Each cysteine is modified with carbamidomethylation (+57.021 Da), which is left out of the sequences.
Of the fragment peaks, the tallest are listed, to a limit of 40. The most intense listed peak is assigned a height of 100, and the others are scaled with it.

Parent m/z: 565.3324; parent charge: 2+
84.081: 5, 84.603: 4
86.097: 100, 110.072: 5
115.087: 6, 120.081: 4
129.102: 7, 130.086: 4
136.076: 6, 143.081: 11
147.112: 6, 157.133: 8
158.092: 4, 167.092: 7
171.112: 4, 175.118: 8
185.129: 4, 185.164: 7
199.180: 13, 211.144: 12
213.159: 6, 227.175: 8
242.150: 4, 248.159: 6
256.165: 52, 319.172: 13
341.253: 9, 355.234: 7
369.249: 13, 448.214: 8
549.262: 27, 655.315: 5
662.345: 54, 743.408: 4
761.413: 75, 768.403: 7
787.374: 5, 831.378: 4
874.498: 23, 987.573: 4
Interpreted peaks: y1 (175.118) | y3 (319.172) | y4 (448.214) | y5 (549.262) | y6 (662.345) | y7 (761.413) | y8 (874.498) | y9 (987.573) | b2 (143.081) | b3 (256.165) | b4 (369.249) | y1-NH3 (158.092) | y7-H2O (743.408) | a2 (115.087) | a4 (341.253) | int(AL-CO) (157.133) | int(AL) (185.129) | int(IV-CO) (185.164) | int(LI-CO) (199.180) | int(IV) (213.159) | int(LI) (227.175) | immonium L/I (86.097)
Proposed peptides:
- AALIVLTESGR [high]
Calculated monoisotopic mass: 1128.6503 Da | Mass error: -0.0 ppm | Protein: Isoform M1 of Pyruvate kinase PKM (Pkm, P52480-2) | Position in protein: 426-436 | Protein's organism: Mus musculus | Measured neutral mass: 1128.650 Da | Cleavage: one end was not made by the enzyme

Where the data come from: This one is from Mus musculus. Sample details: genotype: wild type. The proteins were cleaved with trypsin. Run on Q Exactive Plus, fragmented with HCD.